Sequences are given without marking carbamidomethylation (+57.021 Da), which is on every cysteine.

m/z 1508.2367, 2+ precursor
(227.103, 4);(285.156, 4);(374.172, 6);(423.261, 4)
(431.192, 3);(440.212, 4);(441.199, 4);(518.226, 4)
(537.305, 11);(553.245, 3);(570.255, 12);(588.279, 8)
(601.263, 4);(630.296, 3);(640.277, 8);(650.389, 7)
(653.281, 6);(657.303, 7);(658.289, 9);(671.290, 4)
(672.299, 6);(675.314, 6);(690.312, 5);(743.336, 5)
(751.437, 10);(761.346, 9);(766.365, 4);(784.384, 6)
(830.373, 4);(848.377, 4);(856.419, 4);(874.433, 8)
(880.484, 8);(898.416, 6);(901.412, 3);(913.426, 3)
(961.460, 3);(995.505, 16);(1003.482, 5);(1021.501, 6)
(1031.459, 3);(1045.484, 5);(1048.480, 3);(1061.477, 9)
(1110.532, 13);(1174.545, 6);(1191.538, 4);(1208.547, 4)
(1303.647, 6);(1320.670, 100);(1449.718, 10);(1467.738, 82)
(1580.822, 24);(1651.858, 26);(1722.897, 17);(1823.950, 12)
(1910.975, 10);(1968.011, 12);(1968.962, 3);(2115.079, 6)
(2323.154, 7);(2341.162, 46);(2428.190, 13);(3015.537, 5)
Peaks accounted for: [(227.103, "int(PE)"), (285.156, "int(IGN)"), (374.172, "int(PEF)"), (423.261, "y3"), (431.192, "int(PEFG)"), (440.212, "b5-NH3"), (441.199, "int(PIDD)"), (518.226, "int(PEFGS)"), (537.305, "y4"), (588.279, "b6"), (650.389, "y5"), (657.303, "b7-H2O"), (658.289, "b7-NH3"), (671.290, "int(PIDDET)"), (675.314, "b7"), (751.437, "y6"), (880.484, "y7"), (901.412, "b9"), (995.505, "y8"), (1031.459, "b10-NH3"), (1048.480, "b10"), (1110.532, "y9"), (1303.647, "y11-NH3"), (1320.670, "y11"), (1449.718, "y12-H2O"), (1467.738, "y12"), (1580.822, "y13"), (1651.858, "y14"), (1722.897, "y15"), (1823.950, "y16"), (1910.975, "y17"), (1968.011, "y18"), (2115.079, "y19"), (2323.154, "y21-H2O"), (2341.162, "y21"), (2428.190, "y22")]
Peptide: ATIGNMSPEFGSTAAIFPIDDETLNYLK, probability 0.99
Mods: none; Chemical formula: C135H207N31O45S; Calculated mass: 3014.4583 Da; Precursor error: +0.2 ppm; Bonds covered: 18 of 27; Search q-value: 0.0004; Source protein: Aconitate hydratase (acnA, A0ABY3YWV9); Taxon: Streptomyces rimosus; Measured neutral mass: 3014.459 Da; Order taken from the database: A1-M6, P8-E9, P18-I19, Y26-K28

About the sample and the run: Sample origin: Streptomyces rimosus subsp. rimosus. Sample details: material: cells. The protease here was trypsin. Which instrument? Q Exactive HF. These are deconvoluted peaks, so an ion of higher charge, the precursor included, can appear at its 1+ m/z.